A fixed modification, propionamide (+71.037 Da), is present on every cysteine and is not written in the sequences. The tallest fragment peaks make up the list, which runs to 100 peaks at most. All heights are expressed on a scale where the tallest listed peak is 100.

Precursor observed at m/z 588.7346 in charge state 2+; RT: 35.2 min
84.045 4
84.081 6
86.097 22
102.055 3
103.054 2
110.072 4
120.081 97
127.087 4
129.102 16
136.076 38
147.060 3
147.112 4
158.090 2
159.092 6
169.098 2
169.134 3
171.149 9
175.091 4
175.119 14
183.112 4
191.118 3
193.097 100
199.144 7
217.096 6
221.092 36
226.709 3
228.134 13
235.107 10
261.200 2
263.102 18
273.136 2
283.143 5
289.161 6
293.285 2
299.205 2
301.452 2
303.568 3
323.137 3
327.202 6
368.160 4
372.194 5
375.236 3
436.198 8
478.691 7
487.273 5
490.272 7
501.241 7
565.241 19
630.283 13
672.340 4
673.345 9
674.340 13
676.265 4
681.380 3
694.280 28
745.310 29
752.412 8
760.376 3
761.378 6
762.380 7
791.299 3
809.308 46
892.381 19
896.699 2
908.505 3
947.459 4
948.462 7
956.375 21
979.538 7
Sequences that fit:
1. GYFDEEM[+15.9949]NR (confidence 99%)
Modified residues: oxidation on M7
Chemical formula: C49H69N13O19S
Precursor mass error: -0.6 ppm
Matched intensity: 68%
Order not shown by the fragments: G1-Y2
Labelled peaks:
mz,ion
193.097,a(2)
120.081,imm F
809.308,y(6)
136.076,imm Y
221.092,b(2)
745.310,y(6)-CH4SO
694.280,y(5)
956.375,y(7)
565.241,y(4)
892.381,y(7)-CH4SO
263.102,FD internal
175.119,y(1)
630.283,y(5)-CH4SO
235.107,FD-CO internal
436.198,y(3)
501.241,y(4)-CH4SO
478.691,y(7)++
289.161,y(2)
368.160,b(3)
676.265,y(5)-H2O
84.045,imm E-H2O
791.299,y(6)-H2O
102.055,imm E
158.090,y(1)-NH3
Likely also present: VVAGVANALAHR (2+), giving b(2) 199.144, b(4) 327.202, y(6) 681.380, y(7) 752.412, y(9) 908.505, y(10) 979.538

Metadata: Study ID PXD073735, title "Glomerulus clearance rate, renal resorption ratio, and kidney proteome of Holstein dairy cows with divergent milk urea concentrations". The sample was taken from Bos taurus. The sample: strain: German Holstein; material: kidney cortex and medulla; medium: total mixed ration, 15% crude protein. Digested with trypsin. Analysis was carried out on Q Exactive HF.